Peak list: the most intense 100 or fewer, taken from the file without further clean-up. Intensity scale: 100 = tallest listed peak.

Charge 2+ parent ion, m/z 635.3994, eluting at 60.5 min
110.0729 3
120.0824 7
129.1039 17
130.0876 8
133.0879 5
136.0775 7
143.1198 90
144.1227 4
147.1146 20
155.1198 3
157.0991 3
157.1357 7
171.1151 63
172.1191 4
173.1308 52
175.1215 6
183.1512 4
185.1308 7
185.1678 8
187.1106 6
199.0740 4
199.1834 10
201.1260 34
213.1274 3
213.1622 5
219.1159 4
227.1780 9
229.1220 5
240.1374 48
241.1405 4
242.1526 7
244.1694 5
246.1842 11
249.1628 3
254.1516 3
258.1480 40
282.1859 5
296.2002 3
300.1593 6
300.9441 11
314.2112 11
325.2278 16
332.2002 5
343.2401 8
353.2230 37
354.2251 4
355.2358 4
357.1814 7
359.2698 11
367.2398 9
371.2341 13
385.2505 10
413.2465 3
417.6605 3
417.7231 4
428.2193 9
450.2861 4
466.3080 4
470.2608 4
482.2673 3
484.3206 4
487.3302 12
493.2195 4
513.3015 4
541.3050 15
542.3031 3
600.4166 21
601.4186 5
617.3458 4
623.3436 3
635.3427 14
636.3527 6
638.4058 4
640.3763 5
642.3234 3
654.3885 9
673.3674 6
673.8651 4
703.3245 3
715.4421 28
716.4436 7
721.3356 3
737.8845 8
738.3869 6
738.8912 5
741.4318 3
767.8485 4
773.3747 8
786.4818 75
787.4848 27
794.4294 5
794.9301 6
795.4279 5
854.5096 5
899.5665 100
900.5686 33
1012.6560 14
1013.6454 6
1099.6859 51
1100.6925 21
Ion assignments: 147.1146 = y1+ | 246.1842 = y2+ | 359.2698 = y3+ | 487.3302 = y4+ | 600.4166 = y5+ | 715.4421 = y6+ | 786.4818 = y7+ | 899.5665 = y8+ | 450.2861 = y8++ | 1012.6560 = y9+ | 1099.6859 = y10+ | 171.1151 = b2+ | 258.1480 = b3+ | 371.2341 = b4+ | 484.3206 = b5+ | 129.1039 = y1-H2O+ | 130.0876 = y1-NH3+ | 240.1374 = b3-H2O+ | 353.2230 = b4-H2O+ | 466.3080 = b5-H2O+ | 143.1198 = a2+ | 343.2401 = a4+ | 157.1357 = int(LA-CO) | 173.1308 = int(SI-CO) | 185.1308 = int(LA) | 185.1678 = int(IV-CO) | 187.1106 = int(VS) | 199.1834 = int(IL-CO) | 201.1260 = int(SI) | 213.1622 = int(IV) | 227.1780 = int(IL) | 229.1220 = int(DL) | 242.1526 = int(LQ) | 296.2002 = int(SIL-H2O) | 300.1593 = int(LAD) | 314.2112 = int(SIL) | 355.2358 = int(LQI) | 357.1814 = int(DLQ) | 385.2505 = int(SILA) | 413.2465 = int(ILAD) | 428.2193 = int(ADLQ) | 144.1227 = a2+ 13C | 172.1191 = b2+ 13C | 241.1405 = b3-H2O+ 13C | 354.2251 = b4-H2O+ 13C | 601.4186 = y5+ 13C | 716.4436 = y6+ 13C | 787.4848 = y7+ 13C | 900.5686 = y8+ 13C | 1100.6925 = y10+ 13C
Leading candidate: AVSILADLQIVK
Conf.: confident
Modifications: none | Calculated monoisotopic mass: 1268.7704 Da | Precursor error: +10.9 ppm | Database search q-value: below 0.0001

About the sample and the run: Recorded for this sample: material: bacterial cells; medium: meat simulation medium; time: exponential growth phase. For digestion, trypsin was used. Spectra were acquired by HCD fragmentation; the instrument was Q Exactive HF-X.